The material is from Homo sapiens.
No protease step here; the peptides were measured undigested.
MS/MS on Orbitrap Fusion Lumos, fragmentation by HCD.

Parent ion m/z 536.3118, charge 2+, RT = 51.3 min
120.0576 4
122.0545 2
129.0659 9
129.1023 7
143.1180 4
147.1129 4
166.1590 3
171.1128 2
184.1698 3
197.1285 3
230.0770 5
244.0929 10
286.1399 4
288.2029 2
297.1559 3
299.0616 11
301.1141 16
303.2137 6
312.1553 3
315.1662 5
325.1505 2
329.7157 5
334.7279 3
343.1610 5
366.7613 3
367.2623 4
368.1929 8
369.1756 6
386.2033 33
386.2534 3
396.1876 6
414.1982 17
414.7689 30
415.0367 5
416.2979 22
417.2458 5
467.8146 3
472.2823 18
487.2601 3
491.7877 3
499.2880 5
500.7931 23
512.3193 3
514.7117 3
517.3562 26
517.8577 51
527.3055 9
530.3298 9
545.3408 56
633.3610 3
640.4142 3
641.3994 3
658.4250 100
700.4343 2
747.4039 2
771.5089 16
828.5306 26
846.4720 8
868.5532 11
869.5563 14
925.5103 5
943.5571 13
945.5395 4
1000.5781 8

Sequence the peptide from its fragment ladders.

Precursor neutral mass is 1070.609 Da (m/z 536.3118, charge state 2+).

y series, C-terminal end first, starting from the mass of water plus a proton (19.018):
y1 147.1129: +128.0951 = K
y2 303.2137: +156.1008 = R
y3 416.2979: +113.0842 = L/I
y4 545.3408: +129.0429 = E
y5 658.4250: +113.0842 = L/I
y6 771.5089: +113.0839 = L/I
y7 828.5306: +57.0217 = G
y8 943.5571: +115.0265 = D
y9 1000.5781: +57.0210 = G
Mass difference, last y ion to MH+: 71.04 = A

For the b series, read from the N-terminus and start from a proton (1.007):
b 129.0659: +128.0586 = a mass that would fit Q, or A + G
b 244.0929: +115.0270 = D
b 301.1141: +57.0212 = G
b 414.1982: +113.0841 = L/I
b 925.5103: +511.3121 = an unassigned stretch
The whole peptide (MH+ - H2O) lies 128.10 above the last b ion, matching K

The matched peptide is AGDGLIELRK, calculated mass 1070.608 Da. The steps do not tell L from I, so the letters chosen there are not shown by the ladders.

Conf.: 99%
Fragment annotation:
| m/z | ion |
|---|---|
| 129.0659 | b2 |
| 129.1023 | y1-H2O |
| 143.1180 | int GL-CO |
| 147.1129 | y1 |
| 171.1128 | int GL |
| 230.0770 | int GDG |
| 244.0929 | b3 |
| 286.1399 | int DGL |
| 301.1141 | b4 |
| 303.2137 | y2 |
| 329.7157 | y5(2+) |
| 343.1610 | int GDGL |
| 386.2033 | a5 |
| 396.1876 | b5-H2O |
| 414.1982 | b5 |
| 414.7689 | y7(2+) |
| 416.2979 | y3 |
| 472.2823 | y8(2+) |
| 491.7877 | y9-H2O(2+) |
| 500.7931 | y9(2+) |
| 512.3193 | int IELR |
| 527.3055 | precursor-H2O(2+) |
| 545.3408 | y4 |
| 640.4142 | y5-H2O |
| 641.3994 | y5-NH3 |
| 658.4250 | y5 |
| 771.5089 | y6 |
| 828.5306 | y7 |
| 925.5103 | b9 |
| 943.5571 | y8 |
| 1000.5781 | y9 |